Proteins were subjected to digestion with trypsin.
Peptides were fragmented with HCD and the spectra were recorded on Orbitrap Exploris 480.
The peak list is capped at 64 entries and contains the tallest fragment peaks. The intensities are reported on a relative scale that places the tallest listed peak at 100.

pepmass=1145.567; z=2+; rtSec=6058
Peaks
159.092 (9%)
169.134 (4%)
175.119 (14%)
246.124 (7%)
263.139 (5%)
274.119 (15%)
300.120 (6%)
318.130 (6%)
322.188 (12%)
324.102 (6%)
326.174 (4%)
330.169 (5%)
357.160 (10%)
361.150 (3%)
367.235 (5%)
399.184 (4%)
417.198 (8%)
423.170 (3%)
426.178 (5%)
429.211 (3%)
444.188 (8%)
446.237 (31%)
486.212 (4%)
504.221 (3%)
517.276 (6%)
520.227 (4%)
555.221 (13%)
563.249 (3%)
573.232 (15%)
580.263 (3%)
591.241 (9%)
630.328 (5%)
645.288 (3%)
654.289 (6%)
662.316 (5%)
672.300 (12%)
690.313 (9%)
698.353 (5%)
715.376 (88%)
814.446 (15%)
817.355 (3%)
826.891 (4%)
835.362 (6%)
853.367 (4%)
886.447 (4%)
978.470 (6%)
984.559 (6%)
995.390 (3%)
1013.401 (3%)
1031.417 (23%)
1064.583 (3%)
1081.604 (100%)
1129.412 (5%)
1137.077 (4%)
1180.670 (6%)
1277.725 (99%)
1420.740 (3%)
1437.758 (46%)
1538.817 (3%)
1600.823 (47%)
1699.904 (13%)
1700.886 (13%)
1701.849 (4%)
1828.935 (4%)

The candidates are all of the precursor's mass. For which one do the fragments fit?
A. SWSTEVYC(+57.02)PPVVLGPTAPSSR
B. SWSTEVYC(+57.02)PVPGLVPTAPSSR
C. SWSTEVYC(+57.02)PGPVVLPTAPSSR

B
b and y ions matched: 17 for A, 19 for B and 16 for C.

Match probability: 0.99
Assignments: immonium W (159.092), y1 (175.119), a2 (246.124), int(VY) (263.139), b2 (274.119), int(STE-H2O) (300.120), int(STE) (318.130), int(YC(+57.02)) (324.102), int(TEV) (330.169), int(C(+57.02)PV) (357.160), b3 (361.150), int(VPGL) (367.235), int(STEV) (417.198), int(VYC(+57.02)) (423.170), y4-NH3 (429.211), b4-H2O (444.188), y4 (446.237), y5 (517.276), int(VYC(+57.02)P) (520.227), a5 (563.249), b5-H2O (573.232), b5 (591.241), a6 (662.316), b6-H2O (672.300), b6 (690.313), y7-NH3 (698.353), y7 (715.376), y8 (814.446), b7-H2O (835.362), b7 (853.367), y10 (984.559), b8-H2O (995.390), b8 (1013.401), y11-NH3 (1064.583), y11 (1081.604), y12 (1180.670), y13 (1277.725), y14-NH3 (1420.740), y14 (1437.758), y15 (1600.823), y16 (1699.904), y17 (1828.935)